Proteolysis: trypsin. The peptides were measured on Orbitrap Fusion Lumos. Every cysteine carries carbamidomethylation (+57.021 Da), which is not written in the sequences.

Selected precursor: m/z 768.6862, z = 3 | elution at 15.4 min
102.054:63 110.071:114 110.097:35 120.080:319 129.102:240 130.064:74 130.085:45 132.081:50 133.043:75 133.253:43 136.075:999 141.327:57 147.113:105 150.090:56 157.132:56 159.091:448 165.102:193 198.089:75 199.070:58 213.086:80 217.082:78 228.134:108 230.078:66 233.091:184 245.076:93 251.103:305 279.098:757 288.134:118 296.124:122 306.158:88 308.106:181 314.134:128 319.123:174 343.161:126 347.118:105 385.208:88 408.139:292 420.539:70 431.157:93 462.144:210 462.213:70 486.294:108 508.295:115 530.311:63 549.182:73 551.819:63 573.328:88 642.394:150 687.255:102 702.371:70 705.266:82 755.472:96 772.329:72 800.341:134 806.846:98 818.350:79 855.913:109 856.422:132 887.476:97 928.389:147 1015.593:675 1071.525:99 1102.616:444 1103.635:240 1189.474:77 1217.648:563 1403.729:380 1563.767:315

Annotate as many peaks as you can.
147.113 [y1], 486.294 [y4], 642.394 [y5], 755.472 [y6], 1015.593 [y8], 508.295 [y8^2+], 1102.616 [y9], 551.819 [y9^2+], 1217.648 [y10], 1403.729 [y11], 702.371 [y11^2+], 1563.767 [y12], 855.913 [y13^2+], 279.098 [b2], 408.139 [b3], 129.102 [y1-H2O], 130.085 [y1-NH3], 251.103 [a2], 217.082 [internal-DE-CO], 245.076 [internal-DE], 308.106 [internal-FC], 319.123 [internal-CW-CO], 347.118 [internal-CW], 431.157 [internal-DEW], 462.144 [internal-CWD], 530.311 [internal-PYLR], 102.054 [E immonium], 120.080 [F immonium], 133.043 [C(cam) immonium], 136.075 [Y immonium], 159.091 [W immonium], 856.422 [y13^2+ isotope]

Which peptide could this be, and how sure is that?
YDEWFCWDSPYLRPLEK - 0.99

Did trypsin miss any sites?
Count: 0.

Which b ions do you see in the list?
b2 and b3.